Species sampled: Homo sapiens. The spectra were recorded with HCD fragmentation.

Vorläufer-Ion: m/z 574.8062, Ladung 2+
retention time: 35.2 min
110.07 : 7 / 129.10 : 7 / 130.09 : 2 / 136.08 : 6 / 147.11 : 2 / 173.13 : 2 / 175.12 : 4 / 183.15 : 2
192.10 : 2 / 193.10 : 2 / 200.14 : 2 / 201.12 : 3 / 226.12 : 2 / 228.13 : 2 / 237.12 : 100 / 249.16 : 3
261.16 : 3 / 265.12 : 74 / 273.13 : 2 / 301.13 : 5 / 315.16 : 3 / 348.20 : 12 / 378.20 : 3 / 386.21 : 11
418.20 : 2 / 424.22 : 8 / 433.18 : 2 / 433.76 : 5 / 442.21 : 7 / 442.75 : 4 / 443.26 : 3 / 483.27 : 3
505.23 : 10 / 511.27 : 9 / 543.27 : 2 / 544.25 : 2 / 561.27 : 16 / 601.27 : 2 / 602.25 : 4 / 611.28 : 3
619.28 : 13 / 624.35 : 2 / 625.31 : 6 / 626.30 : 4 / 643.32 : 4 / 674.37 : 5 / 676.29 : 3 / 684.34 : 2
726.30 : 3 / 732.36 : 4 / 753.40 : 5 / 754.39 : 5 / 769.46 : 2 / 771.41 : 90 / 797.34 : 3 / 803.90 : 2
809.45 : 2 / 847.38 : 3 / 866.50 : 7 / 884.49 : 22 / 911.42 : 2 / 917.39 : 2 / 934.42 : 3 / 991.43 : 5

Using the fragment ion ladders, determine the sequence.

From precursor m/z 574.8062 and charge 2+, the neutral mass comes to 1147.598 Da.

y series | from C-terminus | start H2O + H+ (19.018):
y1 147.11: +128.09 = K
y2 261.16: +114.05 = N
y3 424.22: +163.06 = Y
y4 561.27: +137.05 = H
y5 674.37: +113.10 = L/I
y6 771.41: +97.04 = P
y7 884.49: +113.08 = L/I
Step from the last y ion to MH+: 264.12 = a gap, perhaps T + Y

The b-ion series, read from the N-terminus, with a start of 1.007 (one proton):
b2 265.12: +264.11 = a gap, perhaps T + Y
b3 378.20: +113.08 = L/I

The steps fix <gap 264.11>LPLHYNK, where a mass stands for residues that they leave open. L = Leu or Ile.

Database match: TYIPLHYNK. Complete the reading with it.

264.11 Da is TY, whose residues add up to 264.111.
Its calculated mass is 1147.603 Da, and the precursor gives 1147.598.

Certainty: secure
Annotation: 147.11 (y1) | 261.16 (y2) | 424.22 (y3) | 561.27 (y4) | 674.37 (y5) | 771.41 (y6) | 386.21 (y6²⁺) | 884.49 (y7) | 442.75 (y7²⁺) | 265.12 (b2) | 378.20 (b3) | 129.10 (y1-H2O) | 130.09 (y1-NH3) | 543.27 (y4-H2O) | 754.39 (y6-NH3) | 237.12 (a2) | 273.13 (HY-CO internal) | 301.13 (HY internal) | 348.20 (PLH internal) | 511.27 (PLHY internal) | 625.31 (PLHYN internal) | 110.07 (Imm-H) | 136.08 (Imm-Y)
Another precursor seems to contribute: AKEEMSLSDLNSQDR, charge 3, m/z 574.94; its peaks: 175.12 (y1) | 200.14 (b2) | 418.20 (y3) | 505.23 (y4) | 619.28 (y5) | 676.29 (b6) | 732.36 (y6) | 847.38 (y7) | 934.42 (y8) | 991.43 (b9)